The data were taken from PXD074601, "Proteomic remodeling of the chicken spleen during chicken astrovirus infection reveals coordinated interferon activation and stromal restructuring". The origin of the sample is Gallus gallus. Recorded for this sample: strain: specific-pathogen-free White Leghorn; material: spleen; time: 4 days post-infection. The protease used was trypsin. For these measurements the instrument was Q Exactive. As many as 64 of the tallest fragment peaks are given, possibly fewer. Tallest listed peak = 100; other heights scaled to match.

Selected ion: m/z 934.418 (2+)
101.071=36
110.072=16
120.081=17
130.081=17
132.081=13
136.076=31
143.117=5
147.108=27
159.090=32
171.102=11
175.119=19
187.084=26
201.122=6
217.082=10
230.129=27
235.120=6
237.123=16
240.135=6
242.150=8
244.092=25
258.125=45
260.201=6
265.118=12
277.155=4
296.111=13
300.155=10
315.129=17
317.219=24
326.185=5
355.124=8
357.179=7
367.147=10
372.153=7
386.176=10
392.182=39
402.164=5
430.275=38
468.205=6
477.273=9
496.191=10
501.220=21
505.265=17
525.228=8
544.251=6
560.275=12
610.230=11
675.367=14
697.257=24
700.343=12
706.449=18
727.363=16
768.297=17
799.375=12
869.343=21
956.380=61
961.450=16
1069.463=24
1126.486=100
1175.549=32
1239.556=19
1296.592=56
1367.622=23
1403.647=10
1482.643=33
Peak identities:
y11+ 1126.486
y9+ 956.380
y13+ 1296.592
b2+ 258.125
imm. Q 101.071
y15+ 1482.643
imm. W 159.090
a2+ 230.129
internal QD 244.092
y10+ 1069.463
y6+ 697.257
y14+ 1367.622
y8+ 869.343
y12+ 1239.556
y7+ 768.297
internal QDA 315.129
y2+ 296.111
b8+ 799.375
y5+ 610.230
y3+ 367.147
y4+ 496.191
b3+ 386.176
internal AGL 242.150
internal DAGL 357.179
internal QDAG 372.153
internal LS 201.122
internal ASNE 402.164
Peptide call: AWQDAGLGLSTASNEAC(+45.99)K - 99%
Elemental formula: C77H122N22O28S2
Calculated monoisotopic mass: 1866.8240 Da
Backbone bonds with an ion: 15 of 17
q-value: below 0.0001
From protein: Tetratricopeptide repeat protein 38 (TTC38L, A0A8V1A0G9)
Protein positions: 9-26
Observed mass: 1866.821 Da
Residues the ladder does not order: A1-W2, C17-K18